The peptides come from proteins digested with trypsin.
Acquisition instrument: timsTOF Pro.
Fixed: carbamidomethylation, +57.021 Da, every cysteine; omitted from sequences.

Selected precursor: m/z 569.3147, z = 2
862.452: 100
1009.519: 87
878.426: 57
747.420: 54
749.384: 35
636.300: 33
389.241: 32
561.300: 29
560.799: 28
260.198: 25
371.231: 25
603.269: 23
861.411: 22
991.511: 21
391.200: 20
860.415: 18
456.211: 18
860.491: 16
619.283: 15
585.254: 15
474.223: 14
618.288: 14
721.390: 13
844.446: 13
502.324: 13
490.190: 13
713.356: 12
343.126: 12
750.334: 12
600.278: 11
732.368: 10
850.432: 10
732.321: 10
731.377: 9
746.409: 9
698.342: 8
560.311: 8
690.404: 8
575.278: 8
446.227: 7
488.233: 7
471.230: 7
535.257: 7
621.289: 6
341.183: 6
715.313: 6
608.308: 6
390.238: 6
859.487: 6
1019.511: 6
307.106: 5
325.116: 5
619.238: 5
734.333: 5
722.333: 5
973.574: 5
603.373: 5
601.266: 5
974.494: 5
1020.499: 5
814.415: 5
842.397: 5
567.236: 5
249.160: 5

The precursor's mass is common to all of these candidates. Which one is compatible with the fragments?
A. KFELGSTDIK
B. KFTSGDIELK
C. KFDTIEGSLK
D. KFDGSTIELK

Best fit: D
b and y ions with a match: 5 for A, 9 for B, 7 for C and 14 for D.

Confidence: high, 99%
Identified fragments:
862.452 → y8
1009.519 → y9
878.426 → b8
747.420 → y7
749.384 → b7
636.300 → b6
389.241 → y3
561.300 → prec-NH3 2+ 13C
560.799 → prec-NH3 2+
260.198 → y2
371.231 → y3-H2O
991.511 → b9
391.200 → b3
860.415 → b8-H2O
618.288 → b6-H2O
721.390 → a7
844.446 → y8-H2O
502.324 → y4
850.432 → a8
731.377 → b7-H2O
560.311 → prec-H2O 2+
690.404 → y6
535.257 → b5
608.308 → a6
603.373 → y5
974.494 → b9-NH3